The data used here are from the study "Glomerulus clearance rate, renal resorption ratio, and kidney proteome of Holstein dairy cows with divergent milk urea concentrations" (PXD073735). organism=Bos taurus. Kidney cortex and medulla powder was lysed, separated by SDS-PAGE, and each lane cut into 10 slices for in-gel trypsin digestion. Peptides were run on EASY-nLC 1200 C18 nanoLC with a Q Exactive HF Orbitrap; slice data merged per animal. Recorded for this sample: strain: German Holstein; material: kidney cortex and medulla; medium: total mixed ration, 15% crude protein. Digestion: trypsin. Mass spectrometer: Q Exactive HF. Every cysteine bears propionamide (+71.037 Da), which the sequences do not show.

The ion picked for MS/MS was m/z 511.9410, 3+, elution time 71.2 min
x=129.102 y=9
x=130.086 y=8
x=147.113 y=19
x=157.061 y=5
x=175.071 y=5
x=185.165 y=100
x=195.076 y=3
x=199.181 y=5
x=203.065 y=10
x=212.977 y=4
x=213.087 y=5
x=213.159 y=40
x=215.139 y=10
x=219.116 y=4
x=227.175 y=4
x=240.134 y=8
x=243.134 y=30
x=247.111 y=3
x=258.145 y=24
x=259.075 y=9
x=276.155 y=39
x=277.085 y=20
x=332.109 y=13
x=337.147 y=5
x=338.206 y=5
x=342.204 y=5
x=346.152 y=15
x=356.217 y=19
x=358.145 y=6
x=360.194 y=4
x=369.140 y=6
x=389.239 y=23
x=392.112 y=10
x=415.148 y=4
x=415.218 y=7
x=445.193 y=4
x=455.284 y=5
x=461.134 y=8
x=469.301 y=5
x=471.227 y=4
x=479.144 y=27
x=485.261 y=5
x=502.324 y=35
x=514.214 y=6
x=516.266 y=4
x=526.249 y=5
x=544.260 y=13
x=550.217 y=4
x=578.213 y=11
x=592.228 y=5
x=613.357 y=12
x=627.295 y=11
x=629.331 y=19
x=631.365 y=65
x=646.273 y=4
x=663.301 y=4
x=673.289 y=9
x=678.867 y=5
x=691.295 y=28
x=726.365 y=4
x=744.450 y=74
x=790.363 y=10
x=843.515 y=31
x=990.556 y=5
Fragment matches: y1 at 147.113, y2 at 276.155, y3 at 389.239, y4 at 502.324, y5 at 631.365, y6 at 744.450, y7 at 843.515, y8 at 990.556, b2 at 213.159, b4 at 415.218, b5 at 544.260, b6 at 691.295, b7 at 790.363, y1-H2O at 129.102, y1-NH3 at 130.086, y2-H2O at 258.145, y5-H2O at 613.357, b5-H2O at 526.249, b6-CH4SO at 627.295, b6-H2O at 673.289, b7-CH4SO at 726.365, a2 at 185.165, a5 at 516.266, a6 at 663.301, int(SD-CO) at 175.071, int(LI-CO) at 199.181, int(SD) at 203.065, int(LE-CO) at 215.139, int(M[+15.9949]V-CO) at 219.116, int(LI) at 227.175, int(LE) at 243.134, int(M[+15.9949]V) at 247.111, int(EM[+15.9949]-H2O) at 259.075, int(EM[+15.9949]) at 277.085, int(SDE) at 332.109, int(LEL-H2O) at 338.206, int(VLE) at 342.204, int(LEL) at 356.217, int(M[+15.9949]VL) at 360.194, int(DEM[+15.9949]) at 392.112, int(VLEL) at 455.284, int(LELI) at 469.301, int(SDEM[+15.9949]) at 479.144, int(ELIE) at 485.261
Putative IDs:
- LVSDEM[+15.9949]VLELIEK (99%)
Modifications: oxidation on M6
Chemical formula: C67H116N14O24S
Calculated monoisotopic mass: 1532.8008 Da
Precursor mass error: +0.3 ppm
Bonds covered: 10 of 12
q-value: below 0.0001
From protein: Adenylate kinase 2, mitochondrial (AK2, P08166)
Species: Bos taurus
Observed mass: 1532.801 Da
Stretches of unproven order: L1-V2, S3-D4